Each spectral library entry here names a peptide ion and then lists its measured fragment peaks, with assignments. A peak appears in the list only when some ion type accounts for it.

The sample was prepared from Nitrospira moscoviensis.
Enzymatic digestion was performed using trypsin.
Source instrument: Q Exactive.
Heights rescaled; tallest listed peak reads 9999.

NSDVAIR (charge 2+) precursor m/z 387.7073
60.0449: 589 = S immonium,
72.0812: 4301 = V immonium,
86.0966: 1224 = L/I immonium,
87.0555: 3202 = a1,
88.0395: 2762 = D immonium,
112.0869: 562 = R-NH3 immonium,
158.0916: 1279 = y1-NH3,
174.0865: 1532 = a2,
175.1181: 9999 = y1,
202.0812: 694 = b2,
271.1749: 659 = y2-NH3,
288.2021: 988 = y2,
342.2133: 519 = y3-NH3,
359.2384: 2651 = y3,
458.3061: 3306 = y4,
573.3319: 1092 = y5
How sure: 0.99

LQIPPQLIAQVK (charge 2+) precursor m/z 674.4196
101.0710: 709 = Q immonium,
129.1018: 5058 = y1-H2O,
147.1124: 1802 = y1,
214.1551: 1219 = a2,
225.1227: 1378 = b2-NH3,
242.1489: 9999 = b2,
323.1700: 973 = internal PPQ,
355.2325: 869 = b3,
374.2394: 2788 = y3,
436.2517: 825 = internal QIPP,
445.2738: 637 = y4,
448.7818: 862 = y8(2+),
497.3046: 3366 = y9(2+),
549.3325: 825 = b5,
558.3519: 551 = y5,
993.6041: 3025 = y9
How sure: 0.99

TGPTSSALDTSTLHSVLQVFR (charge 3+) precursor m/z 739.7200
155.0807: 1473 = internal GP,
159.0752: 1662 = b2,
171.1120: 4902 = internal PT-CO,
175.1188: 2612 = y1,
181.0963: 3000 = internal PT-H2O,
199.1070: 3098 = internal PT,
215.1379: 954 = internal TL,
228.0970: 1590 = internal SSA-H2O,
228.1327: 2097 = a3,
238.1172: 2051 = b3-H2O,
242.1490: 928 = internal LQ,
246.1071: 1120 = internal SSA,
256.1277: 1741 = b3,
322.1859: 1444 = y2,
339.1656: 1434 = b4-H2O,
421.2532: 1162 = y3,
484.2758: 1035 = y8-H2O(2+),
493.2815: 2418 = y8(2+),
549.3126: 2027 = y4,
662.3958: 3693 = y5,
694.3854: 3178 = y12(2+),
751.8967: 1977 = y13(2+),
752.3995: 1987 = y13(2+)+i,
761.4667: 2595 = y6,
808.4391: 1947 = y14(2+),
843.9584: 2035 = y15(2+),
848.4949: 9447 = y7,
887.4745: 1848 = y16(2+),
921.9831: 894 = y17-H2O(2+),
930.9894: 2798 = y17(2+),
981.5112: 1638 = y18(2+),
985.5524: 9999 = y8,
1098.6356: 2929 = y9,
1199.6863: 2225 = y10,
1286.7177: 2434 = y11,
1387.7645: 1509 = y12,
1502.7904: 1988 = y13
How sure: 0.99